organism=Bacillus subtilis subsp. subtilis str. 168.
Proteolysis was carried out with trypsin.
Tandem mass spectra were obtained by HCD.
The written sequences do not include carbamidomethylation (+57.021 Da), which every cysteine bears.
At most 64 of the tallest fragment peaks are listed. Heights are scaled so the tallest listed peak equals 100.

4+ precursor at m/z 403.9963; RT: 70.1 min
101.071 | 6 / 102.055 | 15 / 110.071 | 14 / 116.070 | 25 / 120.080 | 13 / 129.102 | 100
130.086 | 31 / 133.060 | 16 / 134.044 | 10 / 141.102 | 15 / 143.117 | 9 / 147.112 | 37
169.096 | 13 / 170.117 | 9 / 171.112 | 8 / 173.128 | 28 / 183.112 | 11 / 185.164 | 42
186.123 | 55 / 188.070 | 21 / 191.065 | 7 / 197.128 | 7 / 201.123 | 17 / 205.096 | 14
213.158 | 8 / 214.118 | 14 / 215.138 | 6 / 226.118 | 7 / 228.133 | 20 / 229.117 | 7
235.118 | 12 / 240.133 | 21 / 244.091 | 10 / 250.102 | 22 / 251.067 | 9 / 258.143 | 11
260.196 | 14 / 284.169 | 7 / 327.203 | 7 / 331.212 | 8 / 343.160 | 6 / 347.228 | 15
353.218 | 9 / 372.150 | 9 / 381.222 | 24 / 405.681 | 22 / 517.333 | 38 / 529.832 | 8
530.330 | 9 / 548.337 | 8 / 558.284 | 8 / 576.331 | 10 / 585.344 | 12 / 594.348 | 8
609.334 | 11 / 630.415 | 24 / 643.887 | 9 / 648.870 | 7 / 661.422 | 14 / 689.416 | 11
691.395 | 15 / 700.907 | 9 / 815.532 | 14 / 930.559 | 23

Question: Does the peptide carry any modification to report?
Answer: The answer is no.

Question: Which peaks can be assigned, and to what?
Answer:
m/z 147.112: y1
m/z 260.196: y2
m/z 347.228: y3
m/z 517.333: y5
m/z 630.415: y6
m/z 815.532: y8
m/z 930.559: y9
m/z 529.832: y10++
m/z 594.348: y11++
m/z 643.887: y12++
m/z 700.907: y13++
m/z 213.158: b2
m/z 327.203: b3
m/z 129.102: y1-H2O
m/z 130.086: y1-NH3
m/z 585.344: y11-H2O++
m/z 185.164: a2
m/z 240.133: internal-GLS-H2O
m/z 258.143: internal-GLS
m/z 343.160: internal-NVE
m/z 102.055: immonium E
m/z 530.330: y10++ isotope

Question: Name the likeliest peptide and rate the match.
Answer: VINVEKDGKIGLSIK
Estimated probability: 99%
Competing matches: none

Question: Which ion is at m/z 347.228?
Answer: The ion at m/z 347.228 is y3, corresponding to the last 3 residues (SIK), charge 1+.